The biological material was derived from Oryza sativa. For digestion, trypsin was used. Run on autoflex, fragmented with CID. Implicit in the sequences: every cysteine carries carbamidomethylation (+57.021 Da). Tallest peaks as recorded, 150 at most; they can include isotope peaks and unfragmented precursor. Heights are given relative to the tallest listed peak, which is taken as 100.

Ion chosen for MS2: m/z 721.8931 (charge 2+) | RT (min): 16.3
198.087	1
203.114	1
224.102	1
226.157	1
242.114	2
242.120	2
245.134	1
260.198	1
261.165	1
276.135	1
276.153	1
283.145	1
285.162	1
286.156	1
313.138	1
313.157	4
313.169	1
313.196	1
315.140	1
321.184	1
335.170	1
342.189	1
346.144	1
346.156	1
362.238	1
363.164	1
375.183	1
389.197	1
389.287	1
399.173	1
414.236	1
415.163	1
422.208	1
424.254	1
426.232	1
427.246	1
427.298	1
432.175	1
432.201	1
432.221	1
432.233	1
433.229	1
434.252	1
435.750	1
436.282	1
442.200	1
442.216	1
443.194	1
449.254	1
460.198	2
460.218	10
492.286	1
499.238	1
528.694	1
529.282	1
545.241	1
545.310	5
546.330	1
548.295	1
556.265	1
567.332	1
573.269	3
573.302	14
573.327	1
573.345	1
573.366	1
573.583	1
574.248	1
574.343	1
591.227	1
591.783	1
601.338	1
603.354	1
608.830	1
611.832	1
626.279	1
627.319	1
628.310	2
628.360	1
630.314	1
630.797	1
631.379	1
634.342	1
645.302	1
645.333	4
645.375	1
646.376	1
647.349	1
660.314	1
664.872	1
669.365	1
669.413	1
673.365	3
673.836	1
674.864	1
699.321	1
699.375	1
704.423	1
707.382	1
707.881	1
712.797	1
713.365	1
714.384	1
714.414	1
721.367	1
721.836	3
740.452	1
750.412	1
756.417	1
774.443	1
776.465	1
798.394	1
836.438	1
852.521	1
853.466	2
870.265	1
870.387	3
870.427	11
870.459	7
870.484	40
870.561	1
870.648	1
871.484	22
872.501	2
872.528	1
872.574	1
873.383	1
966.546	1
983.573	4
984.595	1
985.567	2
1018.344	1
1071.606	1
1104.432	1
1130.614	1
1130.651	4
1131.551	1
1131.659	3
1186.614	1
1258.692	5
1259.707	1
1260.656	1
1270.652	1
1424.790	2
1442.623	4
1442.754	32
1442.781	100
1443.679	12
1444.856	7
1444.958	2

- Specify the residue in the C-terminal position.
  R, that is, arginine.

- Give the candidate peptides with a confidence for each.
  PSGAFIPKPMLER
P(correct): 99%

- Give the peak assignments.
  224.102 (b_3-H2O), 242.114 (b_3), 276.135 (internal-GAF), 313.157 (b_4), 363.164 (internal-SGAF), 432.221 (a_5), 435.750 (y_7++), 442.200 (b_5-H2O), 460.218 (b_5), 492.286 (y_8++), 545.310 (a_6), 548.295 (y_4), 567.332 (internal-PKPML), 573.302 (b_6), 601.338 (y_10++), 627.319 (y_5-H2O), 628.310 (y_5-NH3), 645.333 (y_5), 673.365 (y_12++), 756.417 (y_6-NH3), 853.466 (y_7-NH3), 870.484 (y_7), 871.484 (y_7 isotope), 966.546 (y_8-NH3), 983.573 (y_8), 1130.651 (y_9), 1131.659 (y_9 isotope), 1258.692 (y_11), 1442.781 (precursor)